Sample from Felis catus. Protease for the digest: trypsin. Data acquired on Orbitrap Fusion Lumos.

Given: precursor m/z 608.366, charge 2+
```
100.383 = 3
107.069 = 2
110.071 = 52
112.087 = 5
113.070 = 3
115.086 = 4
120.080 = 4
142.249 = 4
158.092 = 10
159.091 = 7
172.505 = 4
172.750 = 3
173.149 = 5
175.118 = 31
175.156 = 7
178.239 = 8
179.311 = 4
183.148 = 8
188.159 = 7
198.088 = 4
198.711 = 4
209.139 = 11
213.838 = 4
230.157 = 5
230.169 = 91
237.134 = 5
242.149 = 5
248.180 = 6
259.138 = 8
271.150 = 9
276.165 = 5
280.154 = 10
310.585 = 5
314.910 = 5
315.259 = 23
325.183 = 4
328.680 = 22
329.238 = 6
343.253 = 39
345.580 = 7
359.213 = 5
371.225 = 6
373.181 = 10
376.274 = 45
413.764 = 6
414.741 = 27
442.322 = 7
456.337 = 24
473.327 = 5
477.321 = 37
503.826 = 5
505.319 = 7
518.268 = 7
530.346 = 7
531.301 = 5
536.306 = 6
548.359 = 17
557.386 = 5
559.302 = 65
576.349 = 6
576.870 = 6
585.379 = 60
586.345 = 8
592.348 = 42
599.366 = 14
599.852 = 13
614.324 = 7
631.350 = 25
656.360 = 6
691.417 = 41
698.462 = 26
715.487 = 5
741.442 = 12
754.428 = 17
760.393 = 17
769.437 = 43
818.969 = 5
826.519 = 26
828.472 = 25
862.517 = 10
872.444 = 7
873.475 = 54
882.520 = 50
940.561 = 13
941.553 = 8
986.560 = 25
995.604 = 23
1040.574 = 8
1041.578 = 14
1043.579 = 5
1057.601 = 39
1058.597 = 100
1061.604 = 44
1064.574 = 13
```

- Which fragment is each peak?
  175.12 y1 +R, 276.17 y2 +T, 518.27 y4 +QN, 631.35 y5 +L, 760.39 y6 +E, 873.48 y7 +L, 343.25 b1 +[+229.1629]-L, 456.34 b2 +L, 585.38 b3 +E, 698.46 b4 +L, 826.52 b5 +Q, 940.56 b6 +N, 158.09 y1-NH3, 259.14 y2-NH3, 373.18 y3-NH3, 614.32 y5-NH3, 315.26 a1, 557.39 a3, 599.85 p-NH3++, 112.09 imm(R-NH3), 230.17 tag ion

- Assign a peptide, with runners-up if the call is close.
  [+229.1629]-LLELQNTR (0.99)

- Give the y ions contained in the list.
  y1, y2, y4, y5, y6 and y7.

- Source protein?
  threonine--tRNA ligase (TARS2, A0ABI7ZS21), residues 689 to 696.

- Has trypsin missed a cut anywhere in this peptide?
  Missed sites: 0.